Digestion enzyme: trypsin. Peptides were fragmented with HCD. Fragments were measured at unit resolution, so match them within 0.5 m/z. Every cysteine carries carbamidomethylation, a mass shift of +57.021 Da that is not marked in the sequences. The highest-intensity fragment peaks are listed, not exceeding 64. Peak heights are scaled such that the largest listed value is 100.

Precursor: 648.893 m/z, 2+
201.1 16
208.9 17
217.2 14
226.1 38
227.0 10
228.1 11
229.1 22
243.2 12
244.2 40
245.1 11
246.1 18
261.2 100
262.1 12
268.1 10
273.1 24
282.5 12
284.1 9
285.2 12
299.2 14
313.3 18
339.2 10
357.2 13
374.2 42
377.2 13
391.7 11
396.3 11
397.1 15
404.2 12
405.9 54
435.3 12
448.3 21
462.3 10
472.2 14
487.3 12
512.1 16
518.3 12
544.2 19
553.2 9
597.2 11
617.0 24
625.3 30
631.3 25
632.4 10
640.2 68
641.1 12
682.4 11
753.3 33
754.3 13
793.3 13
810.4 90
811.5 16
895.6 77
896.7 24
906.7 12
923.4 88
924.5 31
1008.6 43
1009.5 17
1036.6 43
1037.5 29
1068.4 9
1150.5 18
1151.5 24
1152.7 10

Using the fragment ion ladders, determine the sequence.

The neutral mass calculated from the precursor m/z 648.893 and charge 2+ is 1295.771 Da.

The y series is read from the C-terminus and starts from water plus a proton (19.018):
y2 261.2: +242.2 = possibly E + L/I, or K/Q + N
y3 374.2: +113.0 = L/I
y4 487.3: +113.1 = L/I
y5 544.2: +56.9 = G
MH+ - last y ion: 752.6 = a gap of unknown composition

The b series goes from the N-terminus, and its starting value is a proton (1.007):
b? 512.1: +511.1 = a gap of unknown composition
b? 625.3: +113.2 = L/I
b? 753.3: +128.0 = K/Q
b? 810.4: +57.1 = G
b? 923.4: +113.0 = L/I
b? 1036.6: +113.2 = L/I
b? 1150.5: +113.9 = N
What remains between the final b ion and the whole peptide (MH+, less water)? 128.3 = K/Q

From these steps alone: (511.1 Da)L(K/Q)GLLN(K/Q). Each L may be isoleucine.

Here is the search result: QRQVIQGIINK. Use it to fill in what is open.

511.1 = QRQV (calculated 511.287)
Calculated mass 1295.767 Da; observed 1295.771 Da.

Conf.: almost certain
Peak identities: 261.2 y2 | 810.4 b7 | 923.4 b8 | 640.2 parent-H2O++ | 405.9 b7++ | 1036.6 b9 | 374.2 y3 | 753.3 b6 | 924.5 b8 isotope | 625.3 b5 | 1037.5 b9 isotope | 544.2 y5 | 313.3 b5++ | 1150.5 b10 | 512.1 b4 | 811.5 b7 isotope | 793.3 b7-NH3 | 357.2 y3-NH3 | 754.3 b6 isotope | 487.3 y4 | 462.3 b8++ | 268.1 b2-NH3